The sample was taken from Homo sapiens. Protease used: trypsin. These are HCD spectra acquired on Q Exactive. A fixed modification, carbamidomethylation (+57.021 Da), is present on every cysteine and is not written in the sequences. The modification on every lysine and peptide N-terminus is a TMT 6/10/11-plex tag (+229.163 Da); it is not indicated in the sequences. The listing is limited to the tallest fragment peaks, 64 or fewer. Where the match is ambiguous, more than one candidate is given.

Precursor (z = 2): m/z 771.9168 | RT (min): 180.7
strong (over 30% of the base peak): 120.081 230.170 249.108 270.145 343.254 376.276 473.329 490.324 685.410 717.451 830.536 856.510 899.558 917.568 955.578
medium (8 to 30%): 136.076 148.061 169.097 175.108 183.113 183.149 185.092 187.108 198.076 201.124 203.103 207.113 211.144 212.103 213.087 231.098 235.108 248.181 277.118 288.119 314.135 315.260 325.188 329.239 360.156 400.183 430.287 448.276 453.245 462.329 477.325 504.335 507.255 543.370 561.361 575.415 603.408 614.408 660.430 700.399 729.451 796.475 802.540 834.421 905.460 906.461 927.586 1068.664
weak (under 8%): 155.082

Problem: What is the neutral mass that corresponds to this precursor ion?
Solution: 1541.819 Da [(m/z − 1.00728) × 2].

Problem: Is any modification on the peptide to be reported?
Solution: No, there is none to report.

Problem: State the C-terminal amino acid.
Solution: It is glutamate (E).

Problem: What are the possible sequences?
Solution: LFIGGLSFETTE
Match confidence: very strong, 99%

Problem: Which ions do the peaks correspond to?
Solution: 120.081 immonium F, 148.061 y1, 230.170 cleaved tag, 231.098 y2-H2O, 249.108 y2, 315.260 a1, 343.254 b1, 462.329 a2, 490.324 b2, 575.415 a3, 603.408 b3, 660.430 b4, 717.451 b5, 802.540 a6, 830.536 b6, 899.558 b7-H2O, 917.568 b7

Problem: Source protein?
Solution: Heterogeneous nuclear ribonucleoproteins A2/B1 (HNRNPA2B1, P22626), residues 23 to 34.